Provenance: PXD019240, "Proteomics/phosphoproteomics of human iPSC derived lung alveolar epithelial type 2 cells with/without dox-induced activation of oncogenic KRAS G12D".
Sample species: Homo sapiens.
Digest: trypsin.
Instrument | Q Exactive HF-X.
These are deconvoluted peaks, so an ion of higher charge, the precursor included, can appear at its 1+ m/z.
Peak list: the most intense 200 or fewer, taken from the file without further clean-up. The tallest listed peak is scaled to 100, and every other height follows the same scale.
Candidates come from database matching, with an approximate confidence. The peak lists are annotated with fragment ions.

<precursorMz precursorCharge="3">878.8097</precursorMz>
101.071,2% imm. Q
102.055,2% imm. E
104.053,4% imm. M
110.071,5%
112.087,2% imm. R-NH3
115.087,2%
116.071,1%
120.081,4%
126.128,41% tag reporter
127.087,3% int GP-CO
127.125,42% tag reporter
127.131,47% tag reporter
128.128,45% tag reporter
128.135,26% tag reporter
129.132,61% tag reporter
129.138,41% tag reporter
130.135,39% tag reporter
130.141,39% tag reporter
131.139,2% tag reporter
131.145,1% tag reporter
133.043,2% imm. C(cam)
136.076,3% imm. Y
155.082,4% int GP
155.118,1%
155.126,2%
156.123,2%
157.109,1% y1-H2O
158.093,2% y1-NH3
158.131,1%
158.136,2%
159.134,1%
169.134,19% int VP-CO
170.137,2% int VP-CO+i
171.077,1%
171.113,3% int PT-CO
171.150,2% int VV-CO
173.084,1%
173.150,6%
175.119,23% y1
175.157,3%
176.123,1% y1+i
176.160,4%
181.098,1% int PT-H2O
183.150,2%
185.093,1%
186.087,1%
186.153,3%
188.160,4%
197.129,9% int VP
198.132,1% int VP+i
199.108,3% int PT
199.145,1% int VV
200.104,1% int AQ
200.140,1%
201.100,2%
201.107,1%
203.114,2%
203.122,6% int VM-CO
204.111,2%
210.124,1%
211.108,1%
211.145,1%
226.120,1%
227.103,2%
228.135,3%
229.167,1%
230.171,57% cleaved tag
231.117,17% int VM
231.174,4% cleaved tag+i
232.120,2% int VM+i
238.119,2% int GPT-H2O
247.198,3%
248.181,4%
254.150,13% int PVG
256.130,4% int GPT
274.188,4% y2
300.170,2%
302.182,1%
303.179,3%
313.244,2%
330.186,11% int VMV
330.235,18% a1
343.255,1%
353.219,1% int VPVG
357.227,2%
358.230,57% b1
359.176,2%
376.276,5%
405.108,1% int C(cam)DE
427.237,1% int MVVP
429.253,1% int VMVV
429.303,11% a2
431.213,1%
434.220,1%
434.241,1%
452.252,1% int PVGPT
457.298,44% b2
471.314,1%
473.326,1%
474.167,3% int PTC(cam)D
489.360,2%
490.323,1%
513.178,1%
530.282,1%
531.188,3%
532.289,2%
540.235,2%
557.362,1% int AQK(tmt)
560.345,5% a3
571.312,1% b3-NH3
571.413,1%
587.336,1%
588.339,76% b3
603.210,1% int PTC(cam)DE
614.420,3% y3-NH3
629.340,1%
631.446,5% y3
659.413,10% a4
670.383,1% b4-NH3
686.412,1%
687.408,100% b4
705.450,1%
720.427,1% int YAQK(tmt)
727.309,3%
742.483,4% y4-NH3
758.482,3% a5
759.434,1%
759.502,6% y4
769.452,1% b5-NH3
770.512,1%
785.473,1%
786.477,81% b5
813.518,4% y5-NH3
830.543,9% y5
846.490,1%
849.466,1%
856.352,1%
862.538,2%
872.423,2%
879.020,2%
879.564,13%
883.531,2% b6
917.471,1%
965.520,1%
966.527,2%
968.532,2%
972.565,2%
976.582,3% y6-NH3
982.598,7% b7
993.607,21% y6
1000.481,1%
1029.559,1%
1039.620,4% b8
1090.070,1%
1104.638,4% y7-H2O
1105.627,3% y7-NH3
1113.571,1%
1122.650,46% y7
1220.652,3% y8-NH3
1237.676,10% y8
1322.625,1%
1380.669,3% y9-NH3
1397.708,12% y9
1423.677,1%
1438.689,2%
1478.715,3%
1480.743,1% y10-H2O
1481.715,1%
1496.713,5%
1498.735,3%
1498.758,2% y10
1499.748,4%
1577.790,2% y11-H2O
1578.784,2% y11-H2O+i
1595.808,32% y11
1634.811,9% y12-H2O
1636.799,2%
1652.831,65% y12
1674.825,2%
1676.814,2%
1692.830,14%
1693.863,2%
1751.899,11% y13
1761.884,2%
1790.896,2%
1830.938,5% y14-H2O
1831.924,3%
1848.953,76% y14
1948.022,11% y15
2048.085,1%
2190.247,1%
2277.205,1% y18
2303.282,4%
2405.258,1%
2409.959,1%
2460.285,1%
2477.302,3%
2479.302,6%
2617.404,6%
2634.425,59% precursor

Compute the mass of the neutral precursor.
(m/z − 1.00728) × 3 = 2633.407 Da.

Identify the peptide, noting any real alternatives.
* (tmt)-QVMVVPVGPTC(cam)DEYAQK(tmt)VR (99%)

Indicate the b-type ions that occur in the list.
b1, b2, b3, b4, b5, b6, b7 and b8.

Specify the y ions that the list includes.
y1, y2, y3, y4, y5, y6, y7, y8, y9, y10, y11, y12, y13, y14, y15 and y18.